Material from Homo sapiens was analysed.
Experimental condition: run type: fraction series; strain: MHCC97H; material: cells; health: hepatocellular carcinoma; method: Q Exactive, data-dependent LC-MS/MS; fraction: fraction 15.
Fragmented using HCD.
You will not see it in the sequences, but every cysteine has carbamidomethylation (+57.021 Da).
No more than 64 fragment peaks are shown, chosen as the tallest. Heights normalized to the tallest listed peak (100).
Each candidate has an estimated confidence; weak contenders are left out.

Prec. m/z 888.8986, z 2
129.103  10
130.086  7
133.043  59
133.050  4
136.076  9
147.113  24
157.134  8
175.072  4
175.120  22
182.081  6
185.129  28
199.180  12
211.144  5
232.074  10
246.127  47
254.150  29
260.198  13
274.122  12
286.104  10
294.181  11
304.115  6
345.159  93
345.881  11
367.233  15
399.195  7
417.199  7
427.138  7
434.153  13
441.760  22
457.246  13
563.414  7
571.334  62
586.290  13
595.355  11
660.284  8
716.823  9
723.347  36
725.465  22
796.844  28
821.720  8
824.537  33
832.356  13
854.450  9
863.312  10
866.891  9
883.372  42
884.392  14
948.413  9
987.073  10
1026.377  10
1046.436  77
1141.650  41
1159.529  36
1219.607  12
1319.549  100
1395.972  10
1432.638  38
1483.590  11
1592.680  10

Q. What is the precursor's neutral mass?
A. By the relation M = (m/z − 1.00728) × 2, M is 1775.783 Da.

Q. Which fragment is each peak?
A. y1 +K (147.113); y2 +F (294.181); y3 +Y (457.246); y4 +E (586.290); y5 +H (723.347); y6 +C (883.372); y7 +Y (1046.436); y8 +L (1159.529); y9 +C (1319.549); y9²⁺ (660.284); y10 +L (1432.638); y10²⁺ (716.823); y11 +C (1592.680); y11²⁺ (796.844); y12²⁺ +A (832.356); b2 +LA (185.129); b3 +C (345.159); b11 (1483.590); y1-H2O (129.103); y1-NH3 (130.086); a2 (157.134); internal-AC (232.074); internal-CL-CO (246.127); internal-CL (274.122); internal-CHE (427.138); internal-CLC (434.153); imm(C(cam)) (133.043); imm(Y) (136.076)

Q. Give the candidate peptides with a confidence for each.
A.
- LACLCLYCHEYFK 99%

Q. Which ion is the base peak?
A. The ion y9 accounts for m/z 1319.549: the last 9 residues (CLYCHEYFK), charge 1+.

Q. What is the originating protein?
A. Protein S100-A3 (S100A3, P33764), residues 79 to 91.